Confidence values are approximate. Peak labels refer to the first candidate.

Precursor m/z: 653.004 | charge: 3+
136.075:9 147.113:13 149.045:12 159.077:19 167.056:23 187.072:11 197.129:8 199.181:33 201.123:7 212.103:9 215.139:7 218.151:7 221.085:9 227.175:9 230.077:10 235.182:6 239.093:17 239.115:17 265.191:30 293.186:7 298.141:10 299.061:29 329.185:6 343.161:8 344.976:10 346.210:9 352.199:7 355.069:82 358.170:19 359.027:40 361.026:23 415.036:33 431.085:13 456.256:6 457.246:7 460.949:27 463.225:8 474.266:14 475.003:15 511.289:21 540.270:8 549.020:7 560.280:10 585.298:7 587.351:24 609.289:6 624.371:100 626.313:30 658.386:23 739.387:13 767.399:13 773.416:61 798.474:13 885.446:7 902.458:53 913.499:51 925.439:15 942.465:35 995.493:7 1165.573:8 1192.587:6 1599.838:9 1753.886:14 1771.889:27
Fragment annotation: 147.113 is y(1) +K, 218.151 is y(2) +A, 346.210 is y(3) +Q, 474.266 is y(4) +Q, 587.351 is y(5) +L, 658.386 is y(6) +A, 773.416 is y(7) +D, 902.458 is y(8) +E, 1599.838 is y(14), 187.072 is b(2) +DA, 358.170 is b(3) +K[Carbamyl], 942.465 is b(8), 201.123 is y(2)-NH3, 329.185 is y(3)-NH3, 456.256 is y(4)-H2O, 457.246 is y(4)-NH3, 925.439 is b(8)-NH3, 463.225 is b(8)-NH3++, 159.077 is a(2), 343.161 is internal LND
Shortlist:
1. DAK[Carbamyl]NKLNDLEDALQQAK (0.85)
PTMs: carbamylation on K3 | Share of listed intensity explained: 30% | Organism: Homo sapiens

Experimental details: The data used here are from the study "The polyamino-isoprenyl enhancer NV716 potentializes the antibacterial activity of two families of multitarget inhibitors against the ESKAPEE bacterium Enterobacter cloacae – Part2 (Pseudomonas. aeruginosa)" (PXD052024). This one is from Pseudomonas aeruginosa BWHPSA046. Conditions of this sample: strain: PAO1; material: total cell lysate; extract: streptavidin enrichment of desthiobiotin-clicked proteins. enzyme=trypsin. The instrument was Q Exactive Plus. The software merged each recognised isotope cluster into one peak at charge 1.